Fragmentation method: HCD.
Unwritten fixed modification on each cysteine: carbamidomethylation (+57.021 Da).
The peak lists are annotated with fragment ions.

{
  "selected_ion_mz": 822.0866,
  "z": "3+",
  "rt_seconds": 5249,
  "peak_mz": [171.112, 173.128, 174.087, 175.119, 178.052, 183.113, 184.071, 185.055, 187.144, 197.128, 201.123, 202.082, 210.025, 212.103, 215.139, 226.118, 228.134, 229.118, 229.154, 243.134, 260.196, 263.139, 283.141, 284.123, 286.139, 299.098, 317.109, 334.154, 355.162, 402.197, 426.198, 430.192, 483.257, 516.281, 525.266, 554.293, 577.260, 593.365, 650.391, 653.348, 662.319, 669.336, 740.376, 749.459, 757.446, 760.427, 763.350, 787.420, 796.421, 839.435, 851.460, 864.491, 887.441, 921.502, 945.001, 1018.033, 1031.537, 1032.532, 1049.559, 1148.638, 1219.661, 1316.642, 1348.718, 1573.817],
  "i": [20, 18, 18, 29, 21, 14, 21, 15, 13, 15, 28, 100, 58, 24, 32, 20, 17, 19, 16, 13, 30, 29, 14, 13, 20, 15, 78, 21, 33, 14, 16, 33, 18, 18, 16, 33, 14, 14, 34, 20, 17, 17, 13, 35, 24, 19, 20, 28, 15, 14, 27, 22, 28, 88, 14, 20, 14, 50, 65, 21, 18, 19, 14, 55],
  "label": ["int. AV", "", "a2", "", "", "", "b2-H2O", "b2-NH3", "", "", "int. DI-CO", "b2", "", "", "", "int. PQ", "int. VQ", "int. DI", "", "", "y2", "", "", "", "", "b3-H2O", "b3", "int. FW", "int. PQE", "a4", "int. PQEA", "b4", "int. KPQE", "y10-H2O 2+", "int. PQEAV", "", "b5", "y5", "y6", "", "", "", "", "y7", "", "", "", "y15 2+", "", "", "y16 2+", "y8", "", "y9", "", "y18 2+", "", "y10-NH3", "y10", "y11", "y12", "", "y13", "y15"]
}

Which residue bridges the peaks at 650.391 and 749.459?
The spacing of 99.068 matches valine (V), whose residue mass is 99.068.

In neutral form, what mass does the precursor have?
Mass (neutral) 2463.238 Da, computed as (m/z − 1.00728) × 3.

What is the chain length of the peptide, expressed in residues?
A total of 22 residues.

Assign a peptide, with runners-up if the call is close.
- NSDIFWKPQEAVQGDVGSFVLK (prob. 99%)

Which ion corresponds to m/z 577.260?
That's b5 at m/z 577.260, in other words the first 5 residues (NSDIF), charge 1+.

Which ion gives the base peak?
At m/z 202.082 the ion is b2, which denotes the first 2 residues (NS), charge 1+.

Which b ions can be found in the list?
b2, b3, b4 and b5.